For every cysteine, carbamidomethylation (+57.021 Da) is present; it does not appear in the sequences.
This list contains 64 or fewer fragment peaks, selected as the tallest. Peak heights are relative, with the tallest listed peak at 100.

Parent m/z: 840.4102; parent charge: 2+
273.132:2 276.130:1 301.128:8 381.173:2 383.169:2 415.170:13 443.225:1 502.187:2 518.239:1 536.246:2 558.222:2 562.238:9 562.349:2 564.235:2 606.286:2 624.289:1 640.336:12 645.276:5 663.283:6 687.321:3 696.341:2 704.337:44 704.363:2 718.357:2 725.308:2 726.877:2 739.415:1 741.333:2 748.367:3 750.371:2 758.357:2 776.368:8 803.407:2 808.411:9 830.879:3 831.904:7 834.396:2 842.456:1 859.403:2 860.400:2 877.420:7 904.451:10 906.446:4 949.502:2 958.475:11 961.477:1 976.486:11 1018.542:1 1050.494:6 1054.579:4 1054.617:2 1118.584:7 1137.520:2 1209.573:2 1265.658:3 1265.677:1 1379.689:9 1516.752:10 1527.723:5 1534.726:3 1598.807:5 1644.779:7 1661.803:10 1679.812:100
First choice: YHNFTITVPANQM(+15.99)K 99%
Modifications: oxidation on M13 | Molecular formula: C75H114N20O22S | Protein: Transglutaminase-like domain-containing protein (LOC116057795, A0A8C9YM72) | Observed mass: 1678.806 Da | Order not fixed by the main ion series: P9-A10, N11-K14
Fragment matches:
273.132: a2
301.128: b2
415.170: b3
518.239: y4-H2O
536.246: y4
562.238: b4
640.336: y6-CH4SO
645.276: b5-H2O
663.283: b5
704.337: y6
750.371: y13-NH3^2
758.357: b6-H2O
776.368: b6
803.407: y7
808.411: precursor-CH4SO^2
831.904: precursor-NH3^2
859.403: b7-H2O
860.400: b7-NH3
877.420: b7
904.451: y8
958.475: b8-H2O
976.486: b8
1054.579: y10-CH4SO
1118.584: y10
1265.658: y11
1379.689: y12
1516.752: y13
1679.812: precursor

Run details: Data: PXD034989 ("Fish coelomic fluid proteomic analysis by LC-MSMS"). Digestion was done with trypsin. The measurements were made on timsTOF Pro.